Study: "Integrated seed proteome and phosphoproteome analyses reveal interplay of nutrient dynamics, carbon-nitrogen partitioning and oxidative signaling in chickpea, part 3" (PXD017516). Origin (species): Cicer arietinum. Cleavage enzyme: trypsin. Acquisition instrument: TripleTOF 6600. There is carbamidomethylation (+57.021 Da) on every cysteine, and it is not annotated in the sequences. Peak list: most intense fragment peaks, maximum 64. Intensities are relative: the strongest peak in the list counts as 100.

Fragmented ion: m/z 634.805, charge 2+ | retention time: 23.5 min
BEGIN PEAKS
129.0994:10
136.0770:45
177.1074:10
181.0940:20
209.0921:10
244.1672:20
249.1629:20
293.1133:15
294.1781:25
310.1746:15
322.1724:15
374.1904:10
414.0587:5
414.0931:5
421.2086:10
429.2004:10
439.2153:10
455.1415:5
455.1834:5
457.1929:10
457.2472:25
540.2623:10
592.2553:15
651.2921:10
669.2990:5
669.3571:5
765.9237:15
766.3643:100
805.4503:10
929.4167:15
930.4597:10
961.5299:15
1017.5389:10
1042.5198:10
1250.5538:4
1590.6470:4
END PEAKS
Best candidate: EPLYPETEYK 0.99
Calculated mass: 1267.5972 Da
Explained intensity: 50%
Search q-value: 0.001
Protein match: 28 kDa ribonucleoprotein, chloroplastic (LOC101508666, A0A1S3E5X0)
Location: 183-192
Species: Cicer arietinum
Annotation: immonium Y (136.0770), b2-H2O (209.0921), internal EY (293.1133), y2 (310.1746), b3-H2O (322.1724), y3-H2O (421.2086), y3 (439.2153), internal PETE (457.1929), y4 (540.2623), y5-H2O (651.2921), y5 (669.2990), y6 (766.3643), y7 (929.4167)